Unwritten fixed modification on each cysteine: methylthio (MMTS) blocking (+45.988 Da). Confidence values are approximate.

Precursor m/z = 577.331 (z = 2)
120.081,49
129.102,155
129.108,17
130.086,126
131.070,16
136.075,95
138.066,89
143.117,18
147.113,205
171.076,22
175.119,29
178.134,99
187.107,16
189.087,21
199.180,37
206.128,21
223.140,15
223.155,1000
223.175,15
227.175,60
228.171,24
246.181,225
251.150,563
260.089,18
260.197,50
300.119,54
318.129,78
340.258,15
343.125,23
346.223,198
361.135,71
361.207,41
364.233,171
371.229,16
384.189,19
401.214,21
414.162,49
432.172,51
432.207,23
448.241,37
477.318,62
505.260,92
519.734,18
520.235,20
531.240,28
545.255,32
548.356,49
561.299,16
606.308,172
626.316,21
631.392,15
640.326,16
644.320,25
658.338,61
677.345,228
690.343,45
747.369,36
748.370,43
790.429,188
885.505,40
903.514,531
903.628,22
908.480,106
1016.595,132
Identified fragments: y1-H2O 129.102; y1-NH3 130.086; y1 147.113; int(II-CO) 199.180; a2 223.155; int(II) 227.175; y2-H2O 228.171; y2 246.181; b2 251.150; int(GSD) 260.089; int(III) 340.258; b3-H2O 346.223; int(TGSD) 361.135; y3 361.207; b3 364.233; y4 448.241; b4 477.318; y5 505.260; b5 548.356; y6 606.308; b6-H2O 631.392; y7 677.345; y8 790.429; y9-H2O 885.505; y9 903.514; b9 908.480; y10 1016.595
Top candidate: HIIIATGSDVK
Certainty: 0.99
PTMs: none
Formula: C51H88N14O16
Calculated monoisotopic mass: 1152.6503 Da
Cleavages seen: 10 of 10
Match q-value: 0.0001
Measured neutral mass: 1152.647 Da
Residues the ladder does not order: none

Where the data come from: The origin of the sample is Marchantia polymorpha. Digestion protease: trypsin. Instrument: Orbitrap Exploris 480 (fragmentation by HCD).